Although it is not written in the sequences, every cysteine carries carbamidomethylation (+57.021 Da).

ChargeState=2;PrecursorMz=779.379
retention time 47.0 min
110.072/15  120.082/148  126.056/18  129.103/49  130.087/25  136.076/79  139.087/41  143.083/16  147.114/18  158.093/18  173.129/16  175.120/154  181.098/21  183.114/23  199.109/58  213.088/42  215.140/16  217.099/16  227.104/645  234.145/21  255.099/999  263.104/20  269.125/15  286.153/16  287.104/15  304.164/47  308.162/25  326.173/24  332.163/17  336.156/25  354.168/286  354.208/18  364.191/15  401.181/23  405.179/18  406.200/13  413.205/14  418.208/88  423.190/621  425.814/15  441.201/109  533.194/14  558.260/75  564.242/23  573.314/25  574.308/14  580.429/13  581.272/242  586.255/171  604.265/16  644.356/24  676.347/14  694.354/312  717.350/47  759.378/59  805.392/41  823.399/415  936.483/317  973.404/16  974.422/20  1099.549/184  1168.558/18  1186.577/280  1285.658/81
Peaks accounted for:
175.120	y1 +R
304.164	y2 +E
418.208	y3 +N
581.272	y4 +Y
694.354	y5 +I
823.399	y6 +E
936.483	y7 +L
1099.549	y8 +Y
1186.577	y9 +S
1285.658	y10 +V
158.093	y1-NH3
286.153	y2-H2O
401.181	y3-NH3
564.242	y4-NH3
676.347	y5-H2O
805.392	y6-H2O
255.099	b2-H2O
354.168	b3-H2O
441.201	b4-H2O
604.265	b5-H2O
717.350	b6-H2O
364.191	SYL internal
406.200	YLE internal
136.076	Imm-Y
Potential peptides:
#1 [Acetyl]-TEVSYLEIYNER | confident
PTMs: acetylation on the N-terminus
Chemical formula: C69H104N16O25
Calculated mass: 1556.7359 Da
Explained intensity: 61%
Cleavages seen: 10 of 11
Source protein: Kinesin-like protein KIF16B (KIF16B, Q96L93)
Location: 146-157
Protein's organism: Homo sapiens
Order not shown by the fragments: T1-E2

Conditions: Organism(s): Homo sapiens. Enzyme used for proteolysis: trypsin. Ion dissociation was performed by HCD.